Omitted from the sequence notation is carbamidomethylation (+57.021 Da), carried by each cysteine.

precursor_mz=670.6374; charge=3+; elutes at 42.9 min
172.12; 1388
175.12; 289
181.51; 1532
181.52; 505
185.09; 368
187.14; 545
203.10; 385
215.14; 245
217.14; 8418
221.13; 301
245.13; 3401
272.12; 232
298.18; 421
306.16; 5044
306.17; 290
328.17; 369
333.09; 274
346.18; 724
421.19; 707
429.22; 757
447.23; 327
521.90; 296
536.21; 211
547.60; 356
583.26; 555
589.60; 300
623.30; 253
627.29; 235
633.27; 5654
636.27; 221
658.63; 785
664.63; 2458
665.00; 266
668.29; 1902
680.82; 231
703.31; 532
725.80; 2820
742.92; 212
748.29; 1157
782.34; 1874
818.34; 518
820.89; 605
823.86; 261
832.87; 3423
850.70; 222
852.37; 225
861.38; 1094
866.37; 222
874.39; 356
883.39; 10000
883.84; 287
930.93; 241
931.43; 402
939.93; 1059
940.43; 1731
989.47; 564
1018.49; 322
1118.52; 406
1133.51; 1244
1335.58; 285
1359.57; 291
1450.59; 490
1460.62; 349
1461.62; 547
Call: MLTTIDGCEKLDPDDMR (confidence 0.99)
Calculated monoisotopic mass: 2008.8904 Da
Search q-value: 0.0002
Taxon: Chlamydomonas reinhardtii
Measured neutral mass: 2008.890 Da
Residues whose order the peaks leave open: G7-C8
Fragment assignments: {"y(1)": 175.12, "internal-TT-H2O": 185.09, "internal-LT-CO": 187.14, "internal-TT": 203.10, "internal-LT": 215.14, "a(2)": 217.14, "b(2)": 245.13, "y(2)": 306.16, "b(3)-H2O": 328.17, "internal-DGC": 333.09, "b(3)": 346.18, "y(3)": 421.19, "b(4)-H2O": 429.22, "b(4)": 447.23, "y(4)": 536.21, "y(5)": 633.27, "precursor-H2O³⁺": 664.63, "y(11)²⁺": 668.29, "y(12)²⁺": 725.80, "y(6)": 748.29, "y(13)²⁺": 782.34, "y(14)-H2O²⁺": 823.86, "y(14)²⁺": 832.87, "y(7)": 861.38, "b(8)-H2O": 874.39, "y(15)²⁺": 883.39, "y(16)-H2O²⁺": 930.93, "y(16)-NH3²⁺": 931.43, "y(16)²⁺": 939.93, "y(16)²⁺ isotope": 940.43, "y(8)": 989.47, "y(9)": 1118.52, "y(11)": 1335.58, "y(12)": 1450.59}

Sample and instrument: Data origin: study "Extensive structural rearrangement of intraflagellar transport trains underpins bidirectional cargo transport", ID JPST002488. The sample analysed here came from Chlamydomonas reinhardtii. Conditions of this sample: strain: CC-4422 (dhc1b-3, mt+); genotype: dhc1b-3 temperature-sensitive dynein-2 heavy chain mutant; material: cilia; treatment: 34 °C for 10 hours, in situ DSSO cross-linking; medium: Tris-acetate-phosphate (TAP); extract: DSSO cross-linked peptides, size exclusion chromatography fraction; fraction: SEC C4. Digest: trypsin. The measurements were made on Orbitrap Eclipse.